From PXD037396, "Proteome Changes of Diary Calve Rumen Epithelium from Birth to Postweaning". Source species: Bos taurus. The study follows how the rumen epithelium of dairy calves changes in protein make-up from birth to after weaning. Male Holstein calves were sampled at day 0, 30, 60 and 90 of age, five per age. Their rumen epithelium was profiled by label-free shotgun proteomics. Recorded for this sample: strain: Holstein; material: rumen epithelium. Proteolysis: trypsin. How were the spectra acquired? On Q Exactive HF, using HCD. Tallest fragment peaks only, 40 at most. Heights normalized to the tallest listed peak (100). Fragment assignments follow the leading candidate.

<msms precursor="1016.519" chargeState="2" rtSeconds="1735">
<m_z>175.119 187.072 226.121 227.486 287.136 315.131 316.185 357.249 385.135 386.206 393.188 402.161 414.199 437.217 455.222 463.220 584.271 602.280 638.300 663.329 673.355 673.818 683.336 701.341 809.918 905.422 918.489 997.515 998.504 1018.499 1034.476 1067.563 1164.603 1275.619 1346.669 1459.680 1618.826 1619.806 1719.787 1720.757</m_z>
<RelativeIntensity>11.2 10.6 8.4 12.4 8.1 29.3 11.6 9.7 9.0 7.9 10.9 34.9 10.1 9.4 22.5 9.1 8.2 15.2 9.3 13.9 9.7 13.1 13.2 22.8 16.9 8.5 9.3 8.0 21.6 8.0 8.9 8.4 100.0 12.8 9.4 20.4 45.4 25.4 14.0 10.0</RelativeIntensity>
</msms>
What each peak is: int(PAG) at 226.121 | a_4 at 287.136 | b_4 at 315.131 | a_5 at 386.206 | b_5 at 414.199 | int(PAGTQ) at 455.222 | y_14++ at 809.918 | y_8 at 1067.563 | y_9 at 1164.603 | y_14 at 1618.826
Rank 1: AGGEVPAGTQPPQQQYYLK, probability 0.60
Neutral mass: 2031.023 Da